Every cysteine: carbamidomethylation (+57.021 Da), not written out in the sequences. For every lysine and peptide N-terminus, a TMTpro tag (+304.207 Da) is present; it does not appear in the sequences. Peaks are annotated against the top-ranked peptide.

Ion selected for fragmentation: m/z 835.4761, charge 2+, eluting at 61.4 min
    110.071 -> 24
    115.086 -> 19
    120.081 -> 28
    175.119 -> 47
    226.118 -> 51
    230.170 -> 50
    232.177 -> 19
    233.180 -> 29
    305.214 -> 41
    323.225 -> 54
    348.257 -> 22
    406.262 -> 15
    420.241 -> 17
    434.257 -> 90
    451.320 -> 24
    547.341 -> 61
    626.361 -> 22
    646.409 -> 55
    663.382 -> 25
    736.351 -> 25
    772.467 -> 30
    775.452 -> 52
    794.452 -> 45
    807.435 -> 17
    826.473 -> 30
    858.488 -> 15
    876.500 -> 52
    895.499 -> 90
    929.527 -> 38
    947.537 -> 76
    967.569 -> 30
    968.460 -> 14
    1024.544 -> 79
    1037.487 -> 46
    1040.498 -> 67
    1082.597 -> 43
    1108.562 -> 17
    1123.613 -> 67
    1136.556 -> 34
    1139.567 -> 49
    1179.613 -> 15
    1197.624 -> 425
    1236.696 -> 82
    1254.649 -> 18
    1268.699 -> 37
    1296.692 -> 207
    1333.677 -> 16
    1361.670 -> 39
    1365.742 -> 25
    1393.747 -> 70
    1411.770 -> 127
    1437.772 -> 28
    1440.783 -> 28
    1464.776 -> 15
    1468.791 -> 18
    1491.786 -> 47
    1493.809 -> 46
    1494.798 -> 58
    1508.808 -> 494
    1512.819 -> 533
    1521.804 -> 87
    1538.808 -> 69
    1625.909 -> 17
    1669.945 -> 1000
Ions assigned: 175.12 = y_1; 305.21 = whole tag; 406.26 = a_1; 434.26 = b_1; 547.34 = b_2; 626.36 = y_6; 646.41 = b_3; 775.45 = b_4; 794.45 = y_8; 826.47 = parent-H2O++; 858.49 = b_5-H2O; 876.50 = b_5; 895.50 = y_9; 929.53 = b_6-H2O; 947.54 = b_6; 1024.54 = y_10; 1123.61 = y_11; 1236.70 = y_12; 1669.95 = parent
Plausible peptides:
* ELVETAPPGPLSR (99%)
Modified residues: only the fixed ones
Calculated mass: 1668.9371 Da
Precursor error: +0.3 ppm
Taxon: Rattus norvegicus
Neutral mass: 1668.938 Da
Stretches of unproven order: P8-S12

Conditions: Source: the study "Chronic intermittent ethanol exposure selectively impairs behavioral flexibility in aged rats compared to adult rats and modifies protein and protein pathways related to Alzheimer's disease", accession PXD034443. This sample is of Rattus norvegicus origin. Sample conditions: material: hippocampus; time: aged (70 weeks old at start); tmt mix: ethanol gavage and water gavage rats; fraction: 19. Proteolysis: trypsin. Run on Q Exactive HF.